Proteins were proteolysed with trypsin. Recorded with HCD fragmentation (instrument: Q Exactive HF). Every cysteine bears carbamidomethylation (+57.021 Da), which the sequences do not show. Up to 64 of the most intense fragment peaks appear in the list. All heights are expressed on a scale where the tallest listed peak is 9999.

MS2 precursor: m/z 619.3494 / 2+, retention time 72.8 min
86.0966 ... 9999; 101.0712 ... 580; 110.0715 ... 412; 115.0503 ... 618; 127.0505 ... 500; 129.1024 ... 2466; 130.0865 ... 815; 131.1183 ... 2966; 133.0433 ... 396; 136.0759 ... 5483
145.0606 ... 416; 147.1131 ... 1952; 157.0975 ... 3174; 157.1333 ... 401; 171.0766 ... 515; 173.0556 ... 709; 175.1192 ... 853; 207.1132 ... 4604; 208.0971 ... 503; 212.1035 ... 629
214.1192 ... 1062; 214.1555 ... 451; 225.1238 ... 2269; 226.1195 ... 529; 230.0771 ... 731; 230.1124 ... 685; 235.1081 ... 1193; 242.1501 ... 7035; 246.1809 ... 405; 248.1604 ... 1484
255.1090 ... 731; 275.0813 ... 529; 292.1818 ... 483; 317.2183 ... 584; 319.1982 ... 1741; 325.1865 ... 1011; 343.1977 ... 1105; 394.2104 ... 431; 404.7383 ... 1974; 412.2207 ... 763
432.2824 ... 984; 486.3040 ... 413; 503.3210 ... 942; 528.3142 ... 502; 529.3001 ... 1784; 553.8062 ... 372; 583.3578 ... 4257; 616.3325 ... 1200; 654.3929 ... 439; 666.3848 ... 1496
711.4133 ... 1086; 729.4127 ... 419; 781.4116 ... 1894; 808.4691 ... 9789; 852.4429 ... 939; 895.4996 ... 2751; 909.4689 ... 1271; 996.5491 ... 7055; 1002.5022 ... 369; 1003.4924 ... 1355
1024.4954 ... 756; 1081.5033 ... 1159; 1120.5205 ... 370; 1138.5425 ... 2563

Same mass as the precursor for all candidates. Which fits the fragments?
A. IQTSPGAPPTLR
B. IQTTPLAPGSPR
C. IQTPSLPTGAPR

Pick A, IQTSPGAPPTLR. Matching b and y ions: 11 for A, 6 for B and 6 for C.

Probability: 99%
Ions assigned:
86.10 → L/I immonium
101.07 → Q immonium
175.12 → y1
212.10 → int. QT-H2O
214.16 → a2
225.12 → b2-NH3
226.12 → int. PGA
230.11 → int. QT
242.15 → b2
325.19 → b3-H2O
343.20 → b3
404.74 → y8²⁺
412.22 → b4-H2O
486.30 → y4
553.81 → y11-H2O²⁺
583.36 → y5
654.39 → y6
711.41 → y7
808.47 → y8
895.50 → y9
996.55 → y10